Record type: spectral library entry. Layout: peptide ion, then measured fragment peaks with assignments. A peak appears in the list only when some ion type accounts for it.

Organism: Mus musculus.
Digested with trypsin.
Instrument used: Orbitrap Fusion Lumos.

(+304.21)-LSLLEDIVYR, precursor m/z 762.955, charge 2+
136.08 26 imm Y
175.12 54 y1
229.12 10 DI internal
321.16 21 y2-NH3
338.19 10 y2
358.16 12 LED internal
418.30 20 b1
505.34 12 b2
550.33 100 y4
618.42 32 b3
665.36 21 y5
731.50 15 b4
975.58 51 b6
1107.61 20 y9
Assignment confidence: 99%

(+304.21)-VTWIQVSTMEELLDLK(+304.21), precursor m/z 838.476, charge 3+
101.07 18 imm Q
102.06 5 imm E
104.05 12 imm M
159.09 9 imm W
205.10 6 TM-CO internal
228.14 6 QV internal
233.10 10 TM internal
241.08 6 EE-H2O internal
242.15 15 IQ internal
259.09 13 EE internal
261.09 12 ME internal
305.22 22 cleaved tag
362.14 5 TME internal
390.13 8 MEE internal
404.28 20 b1
451.32 80 y1
505.33 25 b2
564.41 45 y2
663.42 9 a3
673.40 13 b3-H2O
679.44 50 y3
691.41 100 b3
776.51 6 a4
792.52 30 y4
804.50 70 b4
905.60 7 y5
932.55 71 b5
1031.62 23 b6
1118.65 6 b7
1201.70 7 b8-H2O
Assignment confidence: 90%

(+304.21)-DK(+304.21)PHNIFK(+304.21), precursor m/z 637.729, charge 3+
110.07 54 imm H
305.22 100 cleaved tag
420.24 62 b1
426.78 20 b2^2
451.32 100 y1
543.83 25 b4^2
598.39 56 y2
600.86 54 b5^2
657.40 20 b6^2
711.48 25 y3
825.52 30 y4
852.56 17 b2
962.58 19 y5
1059.63 37 y6
Assignment confidence: 99%

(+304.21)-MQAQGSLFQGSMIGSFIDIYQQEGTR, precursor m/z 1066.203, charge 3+
101.07 23 imm Q
104.05 14 imm M
120.08 100 imm F
175.12 20 y1
186.09 20 QG internal
276.14 30 FQ internal
305.21 12 cleaved tag
333.19 24 y3
436.26 38 b1
564.32 56 b2
590.29 24 y5
607.36 13 a3
635.35 63 b3
718.35 15 y6
763.41 67 b4
820.43 34 b5
881.42 47 y7
889.46 47 b6-H2O
907.47 86 b6
994.50 65 y8
1002.54 23 b7-H2O
1020.56 72 b7
1109.53 36 y9
1222.63 26 y10
1369.70 15 y11
1513.75 37 y13
Assignment confidence: 99%